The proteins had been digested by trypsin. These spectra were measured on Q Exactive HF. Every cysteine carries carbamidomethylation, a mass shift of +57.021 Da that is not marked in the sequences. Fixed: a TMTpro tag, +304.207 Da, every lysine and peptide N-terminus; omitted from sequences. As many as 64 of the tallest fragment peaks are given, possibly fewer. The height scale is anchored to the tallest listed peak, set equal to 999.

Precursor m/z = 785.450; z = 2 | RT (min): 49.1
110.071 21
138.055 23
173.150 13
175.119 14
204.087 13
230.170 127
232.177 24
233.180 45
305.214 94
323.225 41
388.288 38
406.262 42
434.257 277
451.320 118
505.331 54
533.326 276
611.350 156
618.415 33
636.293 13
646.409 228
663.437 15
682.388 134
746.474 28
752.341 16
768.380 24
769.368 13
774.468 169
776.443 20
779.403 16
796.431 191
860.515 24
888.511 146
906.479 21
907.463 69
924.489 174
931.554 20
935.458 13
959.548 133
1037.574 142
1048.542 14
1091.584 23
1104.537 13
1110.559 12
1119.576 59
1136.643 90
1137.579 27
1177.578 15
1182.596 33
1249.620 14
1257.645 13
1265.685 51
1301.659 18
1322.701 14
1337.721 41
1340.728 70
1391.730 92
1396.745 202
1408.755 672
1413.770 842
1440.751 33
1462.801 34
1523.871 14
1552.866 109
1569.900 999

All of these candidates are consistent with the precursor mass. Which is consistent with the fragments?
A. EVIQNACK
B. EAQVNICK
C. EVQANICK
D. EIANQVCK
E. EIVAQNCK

A. The matched b and y ions number 14 for A, 6 for B, 8 for C, 6 for D and 8 for E.

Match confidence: 99%
Matched peaks:
- 305.214: cleaved tag
- 406.262: a(1)
- 434.257: b(1)
- 451.320: y(1)
- 505.331: a(2)
- 533.326: b(2)
- 611.350: y(2)
- 618.415: a(3)
- 646.409: b(3)
- 682.388: y(3)
- 746.474: a(4)
- 774.468: b(4)
- 776.443: p-H2O++
- 779.403: y(4)-NH3
- 796.431: y(4)
- 860.515: a(5)
- 888.511: b(5)
- 907.463: y(5)-NH3
- 924.489: y(5)
- 931.554: a(6)
- 959.548: b(6)
- 1037.574: y(6)
- 1091.584: a(7)
- 1119.576: b(7)
- 1136.643: y(7)
- 1569.900: p